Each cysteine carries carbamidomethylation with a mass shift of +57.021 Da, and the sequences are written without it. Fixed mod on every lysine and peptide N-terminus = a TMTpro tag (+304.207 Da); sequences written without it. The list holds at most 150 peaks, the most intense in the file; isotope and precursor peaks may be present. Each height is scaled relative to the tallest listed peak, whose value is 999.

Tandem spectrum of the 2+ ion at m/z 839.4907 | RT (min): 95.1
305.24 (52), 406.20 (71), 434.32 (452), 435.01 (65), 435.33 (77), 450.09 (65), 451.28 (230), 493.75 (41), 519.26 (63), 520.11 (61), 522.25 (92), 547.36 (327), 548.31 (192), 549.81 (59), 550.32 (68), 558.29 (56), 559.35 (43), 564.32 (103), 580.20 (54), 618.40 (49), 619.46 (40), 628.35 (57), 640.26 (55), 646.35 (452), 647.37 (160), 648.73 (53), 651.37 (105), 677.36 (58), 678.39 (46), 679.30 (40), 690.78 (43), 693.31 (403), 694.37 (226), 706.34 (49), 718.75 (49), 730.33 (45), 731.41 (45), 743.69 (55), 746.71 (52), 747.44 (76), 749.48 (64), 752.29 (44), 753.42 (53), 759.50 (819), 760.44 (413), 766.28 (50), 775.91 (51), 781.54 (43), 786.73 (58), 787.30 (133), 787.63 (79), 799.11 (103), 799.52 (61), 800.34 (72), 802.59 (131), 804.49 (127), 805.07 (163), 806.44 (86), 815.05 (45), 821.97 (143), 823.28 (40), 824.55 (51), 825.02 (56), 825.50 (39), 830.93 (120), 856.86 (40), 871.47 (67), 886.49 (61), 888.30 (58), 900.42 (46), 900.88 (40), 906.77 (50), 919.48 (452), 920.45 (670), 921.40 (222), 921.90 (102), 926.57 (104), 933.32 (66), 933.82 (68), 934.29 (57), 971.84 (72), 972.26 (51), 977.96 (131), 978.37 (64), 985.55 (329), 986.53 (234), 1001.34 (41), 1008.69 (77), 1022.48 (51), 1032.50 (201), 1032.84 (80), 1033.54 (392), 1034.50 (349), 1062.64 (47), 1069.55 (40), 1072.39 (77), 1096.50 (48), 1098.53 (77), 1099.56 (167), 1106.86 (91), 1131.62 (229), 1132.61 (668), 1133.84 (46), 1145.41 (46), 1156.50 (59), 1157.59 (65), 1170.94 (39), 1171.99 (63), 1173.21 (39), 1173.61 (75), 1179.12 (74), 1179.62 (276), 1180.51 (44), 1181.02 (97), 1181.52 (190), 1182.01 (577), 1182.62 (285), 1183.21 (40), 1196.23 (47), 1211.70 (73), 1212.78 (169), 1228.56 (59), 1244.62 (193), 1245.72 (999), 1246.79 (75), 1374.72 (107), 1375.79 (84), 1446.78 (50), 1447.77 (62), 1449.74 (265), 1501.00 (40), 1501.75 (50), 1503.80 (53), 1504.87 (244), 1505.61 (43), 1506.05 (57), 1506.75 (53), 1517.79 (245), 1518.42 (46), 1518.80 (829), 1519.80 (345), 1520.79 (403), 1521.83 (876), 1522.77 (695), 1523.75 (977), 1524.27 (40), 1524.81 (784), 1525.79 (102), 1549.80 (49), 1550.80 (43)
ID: EIVLPELLYER
Estimated probability: 0.99
Modifications: only the fixed ones
Molecular formula: C72[13C]7H129N15[15N]2O22
Matched intensity: 25%
Bonds covered: 9 of 10
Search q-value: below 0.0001
Protein: 5-oxoprolinase (KY5_1131c, A0A291Q354)
Residues: 121-131
Taxon: Streptomyces formicae
Order taken from the database: P5-E6
Labelled peaks:
580.20: y4
693.31: y5
919.48: y7
1032.50: y8
1131.62: y9
1244.62: y10
434.32: b1
547.36: b2
646.35: b3
759.50: b4
985.55: b6
1211.70: b8
1374.72: b9
1503.80: b10
804.49: y6-H2O
451.28: y7-H2O++
628.35: b3-H2O
406.20: a1
519.26: a2
618.40: a3
647.37: b3 M+1
694.37: y5 M+1
760.44: b4 M+1
986.53: b6 M+1
1375.79: b9 M+1

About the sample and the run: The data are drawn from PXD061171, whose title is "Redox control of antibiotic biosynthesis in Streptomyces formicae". The material is from Streptomyces formicae. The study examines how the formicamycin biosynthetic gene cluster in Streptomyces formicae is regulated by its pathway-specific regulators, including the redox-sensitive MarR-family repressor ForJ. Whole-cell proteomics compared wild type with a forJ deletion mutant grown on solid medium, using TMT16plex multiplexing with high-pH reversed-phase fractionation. Experimental condition: material: whole-cell biomass; medium: SFM agar; time: 5 days growth. The peptides come from proteins digested with trypsin. Acquired on Orbitrap Eclipse with CID. Fragment tolerance: 0.5 m/z.